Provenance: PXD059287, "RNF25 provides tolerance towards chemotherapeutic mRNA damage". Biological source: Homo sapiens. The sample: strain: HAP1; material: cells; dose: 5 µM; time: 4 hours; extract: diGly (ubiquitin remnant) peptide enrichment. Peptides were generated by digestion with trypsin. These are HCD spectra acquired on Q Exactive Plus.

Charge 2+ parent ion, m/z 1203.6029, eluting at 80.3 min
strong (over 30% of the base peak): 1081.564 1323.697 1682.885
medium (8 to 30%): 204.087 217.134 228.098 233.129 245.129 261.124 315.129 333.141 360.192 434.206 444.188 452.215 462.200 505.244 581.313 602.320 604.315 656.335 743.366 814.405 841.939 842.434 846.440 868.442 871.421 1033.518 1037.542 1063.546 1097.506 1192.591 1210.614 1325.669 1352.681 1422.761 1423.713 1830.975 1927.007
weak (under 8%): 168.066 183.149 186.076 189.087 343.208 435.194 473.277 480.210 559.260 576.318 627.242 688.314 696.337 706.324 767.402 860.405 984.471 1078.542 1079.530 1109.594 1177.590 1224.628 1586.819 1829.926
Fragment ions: 1081.56 y11, 1682.89 y16, 1323.70 y13, 656.34 y6, 1927.01 y18, 1210.61 y12, 743.37 y7, 871.42 y9, 360.19 internal-PYV, 1422.76 y14, 315.13 b4-H2O, 602.32 internal-PYVLE, 217.13 internal-FP-CO, 842.43 y16^2+ M+1, 261.12 internal-PY, 245.13 internal-FP, 1192.59 y12-H2O, 505.24 internal-PFPY, 604.32 internal-PFPYV, 462.20 b5-H2O, 814.41 y8, 333.14 b4, 452.22 a5, 228.10 b3-H2O, 1037.54 y19^2+, 841.94 y16^2+, 233.13 internal-PY-CO, 1063.55 y11-H2O, 706.32 b7-H2O, 480.21 b5, 559.26 b6-H2O, 473.28 internal-PYVL, 1829.93 y17, 343.21 y3, 189.09 b2
Candidate sequences:
  STGSFPFPYVLEPLGASPSETSK[Label:13C(6)15N(2)]	secure, 99%
Monoisotopic mass: 2405.1882 Da; Mass error: +1.3 ppm; Explained intensity: 71%; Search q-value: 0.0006; Protein match: Sal-like protein 2 (SALL2, Q9Y467); Protein positions: 569-591; Precursor neutral mass: 2405.191 Da; Residues whose order the peaks leave open: S1-T2, G3-S4, P8-Y9, P13-L14, P18-E20, T21-K23